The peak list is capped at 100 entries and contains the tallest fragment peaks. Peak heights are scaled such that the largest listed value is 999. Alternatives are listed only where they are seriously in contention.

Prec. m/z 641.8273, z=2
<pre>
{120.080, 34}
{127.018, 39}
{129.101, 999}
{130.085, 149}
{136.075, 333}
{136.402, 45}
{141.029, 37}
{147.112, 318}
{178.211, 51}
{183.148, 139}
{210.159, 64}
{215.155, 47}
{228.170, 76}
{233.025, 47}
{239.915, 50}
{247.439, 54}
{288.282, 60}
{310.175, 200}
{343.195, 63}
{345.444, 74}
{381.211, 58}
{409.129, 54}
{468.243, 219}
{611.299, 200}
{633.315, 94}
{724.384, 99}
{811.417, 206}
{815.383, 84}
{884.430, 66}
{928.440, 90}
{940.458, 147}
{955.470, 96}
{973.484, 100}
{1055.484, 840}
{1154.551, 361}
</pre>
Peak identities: [(147.112, "y(1) +K"), (310.175, "y(2) +Y"), (381.211, "y(3) +A"), (468.243, "y(4) +S"), (611.299, "y(5) +E[+14.0157]"), (724.384, "y(6) +I"), (811.417, "y(7) +S"), (940.458, "y(8) +E"), (1055.484, "y(9) +D"), (1154.551, "y(10) +V"), (228.170, "b(2) +KV"), (343.195, "b(3) +D"), (973.484, "b(9)"), (129.101, "y(1)-H2O"), (130.085, "y(1)-NH3"), (210.159, "b(2)-H2O"), (884.430, "b(8)-H2O"), (955.470, "b(9)-H2O"), (633.315, "prec-NH3++"), (136.075, "imm Y")]
Candidates, best first:
* KVDESIE[+14.0157]SAYK (90%)
Formula: C56H91N13O21; Theoretical neutral mass: 1281.6452 Da; Precursor mass error: -4.1 ppm; Share of listed intensity explained: 84%; Cleavages seen: 10 of 10; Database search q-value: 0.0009; Protein's organism: Flavobacterium johnsoniae; Observed mass: 1281.640 Da

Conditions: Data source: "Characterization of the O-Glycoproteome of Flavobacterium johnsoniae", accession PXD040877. Species of origin: Flavobacterium johnsoniae UW101. Sample details: strain: UW101; material: soluble fraction; extract: SDS-PAGE gel bands, trypsin digest. Protease used: trypsin. The data come from Orbitrap Fusion Lumos.